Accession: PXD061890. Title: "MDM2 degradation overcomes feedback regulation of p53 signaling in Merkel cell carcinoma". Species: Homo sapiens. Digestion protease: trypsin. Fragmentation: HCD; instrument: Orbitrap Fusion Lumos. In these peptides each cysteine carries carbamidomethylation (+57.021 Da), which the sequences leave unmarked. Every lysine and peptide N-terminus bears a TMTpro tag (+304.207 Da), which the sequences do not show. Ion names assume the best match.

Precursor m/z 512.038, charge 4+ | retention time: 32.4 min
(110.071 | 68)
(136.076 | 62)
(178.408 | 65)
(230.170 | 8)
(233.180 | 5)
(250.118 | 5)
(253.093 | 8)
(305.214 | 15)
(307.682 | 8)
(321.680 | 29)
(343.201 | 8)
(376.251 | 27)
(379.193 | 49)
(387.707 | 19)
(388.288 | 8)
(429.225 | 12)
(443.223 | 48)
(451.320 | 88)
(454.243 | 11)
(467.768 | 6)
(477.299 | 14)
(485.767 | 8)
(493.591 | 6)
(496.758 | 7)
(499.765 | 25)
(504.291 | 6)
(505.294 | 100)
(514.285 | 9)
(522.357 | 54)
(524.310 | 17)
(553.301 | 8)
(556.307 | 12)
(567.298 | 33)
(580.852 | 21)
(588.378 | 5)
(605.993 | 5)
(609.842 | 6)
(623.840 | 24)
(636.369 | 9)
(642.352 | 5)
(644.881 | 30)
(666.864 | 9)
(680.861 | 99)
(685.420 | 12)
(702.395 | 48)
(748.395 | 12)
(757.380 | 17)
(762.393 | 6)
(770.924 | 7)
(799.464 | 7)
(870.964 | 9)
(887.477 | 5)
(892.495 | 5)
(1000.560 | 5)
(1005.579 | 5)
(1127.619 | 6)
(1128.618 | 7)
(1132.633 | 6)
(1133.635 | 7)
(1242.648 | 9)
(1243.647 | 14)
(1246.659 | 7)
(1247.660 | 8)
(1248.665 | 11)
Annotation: no assignments
Candidates: no reliable match